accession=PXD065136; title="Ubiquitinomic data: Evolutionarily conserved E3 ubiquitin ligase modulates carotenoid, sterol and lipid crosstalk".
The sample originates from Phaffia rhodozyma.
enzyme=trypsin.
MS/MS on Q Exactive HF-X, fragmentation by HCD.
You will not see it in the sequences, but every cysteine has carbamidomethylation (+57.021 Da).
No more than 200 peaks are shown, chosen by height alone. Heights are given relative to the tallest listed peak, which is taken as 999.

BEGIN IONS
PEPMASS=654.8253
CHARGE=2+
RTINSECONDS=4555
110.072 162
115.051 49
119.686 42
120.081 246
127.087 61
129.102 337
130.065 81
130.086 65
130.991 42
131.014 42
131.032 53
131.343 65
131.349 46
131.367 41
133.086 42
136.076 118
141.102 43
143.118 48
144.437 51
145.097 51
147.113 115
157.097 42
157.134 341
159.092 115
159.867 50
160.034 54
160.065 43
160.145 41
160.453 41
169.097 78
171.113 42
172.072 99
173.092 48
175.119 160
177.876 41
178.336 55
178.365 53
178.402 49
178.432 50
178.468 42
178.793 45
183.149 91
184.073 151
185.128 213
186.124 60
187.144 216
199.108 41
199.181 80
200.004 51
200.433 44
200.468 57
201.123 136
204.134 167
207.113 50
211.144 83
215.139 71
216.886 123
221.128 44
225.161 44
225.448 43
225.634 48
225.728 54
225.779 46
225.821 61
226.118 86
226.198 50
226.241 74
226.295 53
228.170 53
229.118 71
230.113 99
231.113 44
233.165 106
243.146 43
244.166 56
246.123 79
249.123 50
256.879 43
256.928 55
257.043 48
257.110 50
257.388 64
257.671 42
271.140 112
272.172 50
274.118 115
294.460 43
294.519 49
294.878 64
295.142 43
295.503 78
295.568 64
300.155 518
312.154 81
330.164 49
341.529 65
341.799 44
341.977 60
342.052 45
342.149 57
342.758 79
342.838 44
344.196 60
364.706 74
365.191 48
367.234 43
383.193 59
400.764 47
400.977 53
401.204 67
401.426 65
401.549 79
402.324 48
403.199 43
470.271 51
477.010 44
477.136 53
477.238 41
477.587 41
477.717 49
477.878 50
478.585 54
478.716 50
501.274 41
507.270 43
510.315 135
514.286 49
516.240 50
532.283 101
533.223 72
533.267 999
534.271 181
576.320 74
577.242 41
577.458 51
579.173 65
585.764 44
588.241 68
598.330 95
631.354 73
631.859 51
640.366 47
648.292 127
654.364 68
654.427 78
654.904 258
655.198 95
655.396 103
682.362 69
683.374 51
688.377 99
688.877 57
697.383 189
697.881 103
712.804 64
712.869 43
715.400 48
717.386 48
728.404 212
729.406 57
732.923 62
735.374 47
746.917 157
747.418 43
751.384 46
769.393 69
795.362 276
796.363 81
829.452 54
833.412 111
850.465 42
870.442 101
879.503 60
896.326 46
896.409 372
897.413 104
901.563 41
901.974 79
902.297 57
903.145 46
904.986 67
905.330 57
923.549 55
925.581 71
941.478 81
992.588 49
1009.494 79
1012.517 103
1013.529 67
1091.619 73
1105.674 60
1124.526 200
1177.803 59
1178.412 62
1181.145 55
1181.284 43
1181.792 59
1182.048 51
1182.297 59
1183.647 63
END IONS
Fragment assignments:
ion	m/z
y1	175.12
y5	533.27
y6	648.29
y7	795.36
y8	896.41
y9	1009.49
y10	1124.53
b2	185.13
b3	300.16
b5	514.29
y5-NH3	516.24
a2	157.13
int DLT-H2O	312.15
int DLT	330.16
imm. F	120.08
y5 isotope	534.27
y7 isotope	796.36
y8 isotope	897.41
Interpretation: ALDLTFDPSSSR
Confidence: 0.99
Chemical formula: C56H89N15O21; Calculated monoisotopic mass: 1307.6357 Da; Error: +0.2 ppm; Explained intensity: 25%; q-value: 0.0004; Protein: Fatty acid synthase complex subunit beta (A0A0F7SU12); Protein's organism: Phaffia rhodozyma